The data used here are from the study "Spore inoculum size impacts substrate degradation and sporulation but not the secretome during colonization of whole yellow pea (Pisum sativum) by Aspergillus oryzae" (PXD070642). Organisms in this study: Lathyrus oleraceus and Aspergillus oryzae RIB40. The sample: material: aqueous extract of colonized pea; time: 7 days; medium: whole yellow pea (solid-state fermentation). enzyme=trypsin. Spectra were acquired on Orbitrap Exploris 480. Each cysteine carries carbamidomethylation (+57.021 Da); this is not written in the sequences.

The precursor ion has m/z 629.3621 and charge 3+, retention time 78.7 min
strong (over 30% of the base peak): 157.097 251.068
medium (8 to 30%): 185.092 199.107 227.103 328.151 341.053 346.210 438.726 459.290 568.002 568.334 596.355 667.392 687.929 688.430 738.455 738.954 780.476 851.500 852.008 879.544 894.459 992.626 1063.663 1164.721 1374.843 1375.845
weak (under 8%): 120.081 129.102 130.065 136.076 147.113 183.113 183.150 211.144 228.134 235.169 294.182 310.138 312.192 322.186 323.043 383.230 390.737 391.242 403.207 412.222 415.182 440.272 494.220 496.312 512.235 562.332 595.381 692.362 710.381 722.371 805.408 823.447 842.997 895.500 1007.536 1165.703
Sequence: PSPETPLTALVLAHLAQK [confident]
Modifications: none
Calculated monoisotopic mass: 1885.0673 Da
Precursor error: -1.5 ppm
Backbone bonds with an ion: 13 of 17
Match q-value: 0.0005
Neutral mass: 1885.064 Da
Residues the ladder does not order: P1-S2, P3-E4, P6-L7, A16-Q17
Peaks accounted for: 147.113: y1, 346.210: y3, 459.290: y4, 596.355: y5, 667.392: y6, 780.476: y7, 390.737: y7^2, 879.544: y8, 440.272: y8^2, 992.626: y9, 1063.663: y10, 1164.721: y11, 1374.843: y13, 687.929: y13^2, 738.455: y14^2, 851.500: y16^2, 568.002: y16^3, 185.092: b2, 512.235: b5, 722.371: b7, 894.459: b9, 1007.536: b10, 129.102: y1-H2O, 842.997: y16-NH3^2, 494.220: b5-H2O, 805.408: b8-H2O, 157.097: a2, 183.150: internal-PL-CO, 199.107: internal-TP, 211.144: internal-PL, 227.103: internal-PE, 294.182: internal-TPL-H2O, 310.138: internal-PET-H2O, 312.192: internal-TPL, 322.186: internal-LAH, 328.151: internal-PET, 383.230: internal-PLTA, 415.182: internal-SPET, 496.312: internal-PLTAL, 595.381: internal-PLTALV, 568.334: y16^3 13C, 688.430: y13^2 13C, 738.954: y14^2 13C, 852.008: y16^2 13C, 1375.845: y13 13C